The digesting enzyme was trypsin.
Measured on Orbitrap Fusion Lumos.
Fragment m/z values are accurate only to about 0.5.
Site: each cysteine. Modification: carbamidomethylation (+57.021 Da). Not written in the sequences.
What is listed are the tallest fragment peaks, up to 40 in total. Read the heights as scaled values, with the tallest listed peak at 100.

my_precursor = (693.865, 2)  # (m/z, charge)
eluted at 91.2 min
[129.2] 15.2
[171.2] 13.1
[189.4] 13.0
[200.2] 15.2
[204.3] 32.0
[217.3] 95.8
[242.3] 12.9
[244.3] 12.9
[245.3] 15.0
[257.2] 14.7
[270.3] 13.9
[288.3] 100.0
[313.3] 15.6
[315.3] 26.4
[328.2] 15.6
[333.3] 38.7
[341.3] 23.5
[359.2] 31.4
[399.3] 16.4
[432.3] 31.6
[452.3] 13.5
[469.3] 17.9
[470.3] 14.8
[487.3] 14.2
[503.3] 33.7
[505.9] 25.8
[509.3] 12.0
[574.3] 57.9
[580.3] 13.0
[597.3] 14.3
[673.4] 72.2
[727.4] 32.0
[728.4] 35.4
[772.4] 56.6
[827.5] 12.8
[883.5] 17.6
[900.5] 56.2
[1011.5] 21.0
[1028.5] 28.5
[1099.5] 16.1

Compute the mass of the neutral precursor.
Taking the proton mass 1.00728 off the m/z and then multiplying by 2 gives 1385.715 Da.

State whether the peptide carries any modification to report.
No modification to report.

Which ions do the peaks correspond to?
204.3 is y2 | 333.3 is y3 | 432.3 is y4 | 503.3 is y5 | 574.3 is y6 | 673.4 is y7 | 772.4 is y8 | 900.5 is y9 | 1028.5 is y10 | 1099.5 is y11 | 217.3 is b2 | 288.3 is b3 | 359.2 is b4 | 487.3 is b5 | 129.2 is y1-18 | 315.3 is y3-18 | 883.5 is y9-17 | 1011.5 is y10-17 | 505.9 is y10-18^2 | 270.3 is b3-18 | 341.3 is b4-18 | 469.3 is b5-18 | 597.3 is b6-18

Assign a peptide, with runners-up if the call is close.
TDAAQQVVAAVEGK - 99%

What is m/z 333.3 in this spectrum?
The identity of the m/z 333.3 peak is y3: the last 3 residues (EGK), charge 1+.

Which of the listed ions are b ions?
b2, b3, b4 and b5.

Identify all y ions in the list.
y2, y3, y4, y5, y6, y7, y8, y9, y10 and y11.

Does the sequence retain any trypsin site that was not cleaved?
None present.